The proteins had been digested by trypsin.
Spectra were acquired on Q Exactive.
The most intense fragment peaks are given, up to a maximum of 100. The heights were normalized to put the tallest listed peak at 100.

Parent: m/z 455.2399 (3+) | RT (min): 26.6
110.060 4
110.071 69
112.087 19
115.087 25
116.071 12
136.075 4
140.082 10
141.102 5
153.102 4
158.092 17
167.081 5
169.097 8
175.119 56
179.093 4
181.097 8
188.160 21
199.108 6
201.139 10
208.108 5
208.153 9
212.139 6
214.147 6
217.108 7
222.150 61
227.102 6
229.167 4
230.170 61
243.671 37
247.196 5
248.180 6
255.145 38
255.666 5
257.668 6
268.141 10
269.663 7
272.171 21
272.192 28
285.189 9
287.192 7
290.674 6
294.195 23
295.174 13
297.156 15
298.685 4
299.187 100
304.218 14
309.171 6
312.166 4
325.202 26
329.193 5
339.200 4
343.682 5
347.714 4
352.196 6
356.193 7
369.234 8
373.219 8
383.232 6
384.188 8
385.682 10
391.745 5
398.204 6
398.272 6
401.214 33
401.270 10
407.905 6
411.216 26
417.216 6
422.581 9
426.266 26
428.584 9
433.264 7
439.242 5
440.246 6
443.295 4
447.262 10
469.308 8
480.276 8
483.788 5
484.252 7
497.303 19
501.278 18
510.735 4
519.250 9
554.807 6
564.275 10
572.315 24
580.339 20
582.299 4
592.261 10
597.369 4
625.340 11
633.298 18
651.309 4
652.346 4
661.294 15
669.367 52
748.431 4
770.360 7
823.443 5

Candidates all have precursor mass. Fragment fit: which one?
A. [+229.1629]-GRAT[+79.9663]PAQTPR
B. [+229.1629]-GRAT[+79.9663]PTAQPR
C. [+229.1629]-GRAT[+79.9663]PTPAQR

Answer: A

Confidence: secure
Labelled peaks: 175.119 = y_1, 272.171 = y_2, 373.219 = y_3, 501.278 = y_4, 572.315 = y_5, 669.367 = y_6, 287.192 = b_1, 443.295 = b_2, 222.150 = b_2++, 257.668 = b_3++, 158.092 = y_1-NH3, 255.145 = y_2-NH3, 356.193 = y_3-NH3, 484.252 = y_4-NH3, 652.346 = y_6-NH3, 823.443 = y_8-H3PO4, 426.266 = b_2-NH3, 497.303 = b_3-NH3, 597.369 = b_4-H3PO4, 299.187 = b_4-H3PO4++, 347.714 = b_5-H3PO4++, 383.232 = b_6-H3PO4++, 447.262 = b_7-H3PO4++, 422.581 = precursor-H3PO4+++, 297.156 = internal PAQ, 398.204 = internal PAQT, 112.087 = Imm-R-NH3, 230.170 = tag ion